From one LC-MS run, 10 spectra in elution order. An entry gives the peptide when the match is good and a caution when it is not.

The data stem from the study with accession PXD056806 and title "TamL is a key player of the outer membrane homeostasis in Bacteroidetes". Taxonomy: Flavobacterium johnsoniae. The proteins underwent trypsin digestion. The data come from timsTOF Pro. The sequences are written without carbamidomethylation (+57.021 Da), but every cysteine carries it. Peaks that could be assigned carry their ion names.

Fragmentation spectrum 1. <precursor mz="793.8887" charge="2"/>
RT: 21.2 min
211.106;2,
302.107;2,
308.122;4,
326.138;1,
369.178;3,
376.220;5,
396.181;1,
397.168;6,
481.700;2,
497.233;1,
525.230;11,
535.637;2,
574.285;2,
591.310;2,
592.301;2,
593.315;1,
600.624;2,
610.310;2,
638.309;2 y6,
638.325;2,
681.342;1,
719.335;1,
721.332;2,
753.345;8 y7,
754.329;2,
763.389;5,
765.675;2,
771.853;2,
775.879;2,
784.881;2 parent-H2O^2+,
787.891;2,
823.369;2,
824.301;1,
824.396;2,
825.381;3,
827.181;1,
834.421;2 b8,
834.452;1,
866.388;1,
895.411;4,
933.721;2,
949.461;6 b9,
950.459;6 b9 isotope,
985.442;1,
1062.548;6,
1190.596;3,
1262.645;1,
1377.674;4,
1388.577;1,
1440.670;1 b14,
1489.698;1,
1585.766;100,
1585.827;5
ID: DVFSASVKDEFSAGK
How sure: 0.60
Runners-up: none

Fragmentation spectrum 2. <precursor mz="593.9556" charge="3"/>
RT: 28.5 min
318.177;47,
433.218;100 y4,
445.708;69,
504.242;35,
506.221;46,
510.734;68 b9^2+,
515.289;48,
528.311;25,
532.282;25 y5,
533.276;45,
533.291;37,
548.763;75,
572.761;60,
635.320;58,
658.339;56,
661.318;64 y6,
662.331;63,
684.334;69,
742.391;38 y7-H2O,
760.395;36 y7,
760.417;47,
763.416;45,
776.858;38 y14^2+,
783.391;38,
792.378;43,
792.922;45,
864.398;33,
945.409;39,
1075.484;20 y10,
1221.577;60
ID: NLGEYKGEEVEVSNGR
How sure: 0.90
Runners-up: none
Explained intensity: 26%
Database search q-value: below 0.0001
Organism: Flavobacterium johnsoniae
Order not fixed by the main ion series: N1-L2, G3-K6, G7-E9, S13-R16

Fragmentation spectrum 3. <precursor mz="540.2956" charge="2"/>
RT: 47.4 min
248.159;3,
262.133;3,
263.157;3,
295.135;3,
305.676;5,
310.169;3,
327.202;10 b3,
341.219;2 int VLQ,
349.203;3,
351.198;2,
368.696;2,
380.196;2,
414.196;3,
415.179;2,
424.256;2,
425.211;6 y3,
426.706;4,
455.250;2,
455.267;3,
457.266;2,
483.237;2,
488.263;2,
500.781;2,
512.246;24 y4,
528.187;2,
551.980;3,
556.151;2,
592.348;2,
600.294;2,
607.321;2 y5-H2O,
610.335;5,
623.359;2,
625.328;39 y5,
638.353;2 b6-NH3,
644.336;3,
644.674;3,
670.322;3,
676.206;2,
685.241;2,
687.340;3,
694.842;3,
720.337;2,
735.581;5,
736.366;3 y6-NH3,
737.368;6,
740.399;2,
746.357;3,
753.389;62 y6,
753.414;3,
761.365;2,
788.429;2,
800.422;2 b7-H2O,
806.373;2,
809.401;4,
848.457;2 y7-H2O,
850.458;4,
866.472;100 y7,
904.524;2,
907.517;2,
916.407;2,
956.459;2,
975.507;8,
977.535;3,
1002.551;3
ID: NVLQLSYSR
How sure: 0.99
Runners-up: none
Explained intensity: 64%
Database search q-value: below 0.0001
Organism: Flavobacterium johnsoniae
Order not fixed by the main ion series: N1-V2, Y7-R9

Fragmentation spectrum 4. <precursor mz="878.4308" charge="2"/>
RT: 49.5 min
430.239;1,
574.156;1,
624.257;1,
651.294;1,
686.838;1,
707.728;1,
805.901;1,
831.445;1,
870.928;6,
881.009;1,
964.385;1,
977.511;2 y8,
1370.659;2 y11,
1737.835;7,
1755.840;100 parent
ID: HTFYTEGQQTLFQR
How sure: 0.60
Runners-up: none

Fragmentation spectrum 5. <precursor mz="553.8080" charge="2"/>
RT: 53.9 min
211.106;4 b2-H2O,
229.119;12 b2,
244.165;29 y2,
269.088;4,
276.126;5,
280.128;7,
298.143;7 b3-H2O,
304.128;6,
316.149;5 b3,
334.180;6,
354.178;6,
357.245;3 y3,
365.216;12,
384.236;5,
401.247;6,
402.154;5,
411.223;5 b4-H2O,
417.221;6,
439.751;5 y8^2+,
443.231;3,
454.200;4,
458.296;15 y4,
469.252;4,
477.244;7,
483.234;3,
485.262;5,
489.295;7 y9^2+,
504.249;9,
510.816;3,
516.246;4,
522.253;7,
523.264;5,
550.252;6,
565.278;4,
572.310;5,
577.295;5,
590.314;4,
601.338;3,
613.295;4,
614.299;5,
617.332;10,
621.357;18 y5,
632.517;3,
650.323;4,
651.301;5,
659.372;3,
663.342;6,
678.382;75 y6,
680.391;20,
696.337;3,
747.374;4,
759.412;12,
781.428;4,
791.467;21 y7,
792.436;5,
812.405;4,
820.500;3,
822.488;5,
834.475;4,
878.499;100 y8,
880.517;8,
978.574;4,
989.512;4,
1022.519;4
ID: EVSLGYTIPK
How sure: 0.99
Runners-up: none
Explained intensity: 53%
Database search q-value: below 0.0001
Organism: Flavobacterium johnsoniae
Order not fixed by the main ion series: P9-K10

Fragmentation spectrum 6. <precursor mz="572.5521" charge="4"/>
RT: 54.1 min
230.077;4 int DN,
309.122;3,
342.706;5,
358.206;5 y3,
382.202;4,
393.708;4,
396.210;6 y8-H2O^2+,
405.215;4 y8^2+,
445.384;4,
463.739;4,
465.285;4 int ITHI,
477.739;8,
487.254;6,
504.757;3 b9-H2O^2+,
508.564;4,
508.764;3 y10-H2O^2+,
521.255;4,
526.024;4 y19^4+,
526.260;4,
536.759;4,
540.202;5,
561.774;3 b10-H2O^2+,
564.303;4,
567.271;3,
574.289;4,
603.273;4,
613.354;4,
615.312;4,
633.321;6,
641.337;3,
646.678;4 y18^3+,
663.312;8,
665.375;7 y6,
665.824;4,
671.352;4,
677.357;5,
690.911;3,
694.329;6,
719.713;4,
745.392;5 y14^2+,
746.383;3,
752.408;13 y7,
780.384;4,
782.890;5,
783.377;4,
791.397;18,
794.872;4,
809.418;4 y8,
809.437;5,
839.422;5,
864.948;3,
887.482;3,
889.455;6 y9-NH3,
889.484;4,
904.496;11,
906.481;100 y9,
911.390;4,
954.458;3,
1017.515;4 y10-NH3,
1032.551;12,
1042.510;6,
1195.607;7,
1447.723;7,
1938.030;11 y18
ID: VSYPITHIDNIQPGSIGHNPK
How sure: 0.90
Runners-up: none
Explained intensity: 45%
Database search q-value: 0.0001
Organism: Flavobacterium johnsoniae
Order not fixed by the main ion series: V1-S2, P4-H7, I8-Q12, I16-H18, N19-K21

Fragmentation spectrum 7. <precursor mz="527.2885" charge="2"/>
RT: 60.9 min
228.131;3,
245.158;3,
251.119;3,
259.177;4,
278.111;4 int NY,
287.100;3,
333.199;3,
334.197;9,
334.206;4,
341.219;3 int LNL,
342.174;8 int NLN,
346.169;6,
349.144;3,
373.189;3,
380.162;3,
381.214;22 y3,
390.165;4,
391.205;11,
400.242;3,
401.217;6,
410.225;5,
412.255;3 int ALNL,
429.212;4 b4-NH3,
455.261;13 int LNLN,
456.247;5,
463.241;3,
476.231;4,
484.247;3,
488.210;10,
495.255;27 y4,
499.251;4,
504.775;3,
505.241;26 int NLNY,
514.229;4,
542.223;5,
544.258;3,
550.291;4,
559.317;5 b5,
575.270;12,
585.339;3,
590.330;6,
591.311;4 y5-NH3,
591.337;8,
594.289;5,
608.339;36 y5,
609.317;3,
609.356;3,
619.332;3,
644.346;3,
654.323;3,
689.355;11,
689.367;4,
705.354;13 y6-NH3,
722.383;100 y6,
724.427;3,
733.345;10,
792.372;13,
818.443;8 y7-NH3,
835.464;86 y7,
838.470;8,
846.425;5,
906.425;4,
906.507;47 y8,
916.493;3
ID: FALNLNYAK
How sure: 0.99
Runners-up: none
Explained intensity: 63%
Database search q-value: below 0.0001
Organism: Flavobacterium johnsoniae
Order not fixed by the main ion series: Y7-K9

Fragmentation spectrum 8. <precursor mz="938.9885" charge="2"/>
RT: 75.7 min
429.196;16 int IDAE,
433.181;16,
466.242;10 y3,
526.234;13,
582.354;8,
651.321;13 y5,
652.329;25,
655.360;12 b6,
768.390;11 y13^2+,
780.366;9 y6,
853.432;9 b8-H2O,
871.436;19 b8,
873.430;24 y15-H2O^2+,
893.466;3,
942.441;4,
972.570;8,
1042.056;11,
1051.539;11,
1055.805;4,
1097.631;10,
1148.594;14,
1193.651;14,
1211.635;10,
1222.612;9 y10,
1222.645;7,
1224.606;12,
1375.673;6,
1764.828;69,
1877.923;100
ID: IIDAEISELIEGQYQR
How sure: 0.90
Runners-up: none
Explained intensity: 28%
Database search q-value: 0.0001
Organism: Flavobacterium johnsoniae
Order not fixed by the main ion series: I1-D3, A4-I6, S7-E8, G12-Q13, Y14-R16

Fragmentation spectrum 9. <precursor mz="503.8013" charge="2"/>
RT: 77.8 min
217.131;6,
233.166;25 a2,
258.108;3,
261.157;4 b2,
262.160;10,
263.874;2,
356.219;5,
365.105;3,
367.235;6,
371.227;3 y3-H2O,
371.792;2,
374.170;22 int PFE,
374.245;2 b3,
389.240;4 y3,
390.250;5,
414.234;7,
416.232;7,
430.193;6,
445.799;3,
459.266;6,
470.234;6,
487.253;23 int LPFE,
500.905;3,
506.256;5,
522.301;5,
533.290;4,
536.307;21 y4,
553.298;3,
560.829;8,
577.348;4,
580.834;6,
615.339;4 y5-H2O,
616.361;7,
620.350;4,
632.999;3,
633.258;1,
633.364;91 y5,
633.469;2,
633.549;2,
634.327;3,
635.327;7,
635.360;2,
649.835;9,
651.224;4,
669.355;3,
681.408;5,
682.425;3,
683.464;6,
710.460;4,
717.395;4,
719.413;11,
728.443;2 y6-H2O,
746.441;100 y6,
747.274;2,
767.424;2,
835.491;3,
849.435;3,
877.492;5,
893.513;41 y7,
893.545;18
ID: IFLPFELK
How sure: 0.99
Runners-up: none
Explained intensity: 60%
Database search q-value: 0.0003
Order not fixed by the main ion series: E6-K8

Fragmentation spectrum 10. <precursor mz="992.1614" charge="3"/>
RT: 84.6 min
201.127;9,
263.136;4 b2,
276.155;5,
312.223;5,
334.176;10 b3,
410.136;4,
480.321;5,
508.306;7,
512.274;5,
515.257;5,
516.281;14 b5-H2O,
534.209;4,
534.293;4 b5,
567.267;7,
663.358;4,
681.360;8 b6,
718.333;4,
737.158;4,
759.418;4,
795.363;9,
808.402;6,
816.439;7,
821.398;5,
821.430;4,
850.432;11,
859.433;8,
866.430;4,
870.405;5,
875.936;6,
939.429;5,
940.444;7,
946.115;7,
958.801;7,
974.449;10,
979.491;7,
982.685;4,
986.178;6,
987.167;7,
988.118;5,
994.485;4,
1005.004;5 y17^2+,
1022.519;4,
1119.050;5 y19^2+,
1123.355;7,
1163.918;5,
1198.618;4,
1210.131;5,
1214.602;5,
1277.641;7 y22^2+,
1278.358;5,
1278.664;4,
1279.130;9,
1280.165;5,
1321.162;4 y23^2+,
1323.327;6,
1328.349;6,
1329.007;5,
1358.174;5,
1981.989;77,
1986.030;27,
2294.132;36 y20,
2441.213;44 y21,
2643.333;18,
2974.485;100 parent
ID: YVASLFGEVNEVATHLLLPYEDETHK
How sure: 0.90
Runners-up: none
Explained intensity: 37%
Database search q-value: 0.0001
Organism: Flavobacterium johnsoniae
Order not fixed by the main ion series: Y1-V2, E8-V9, N10-K26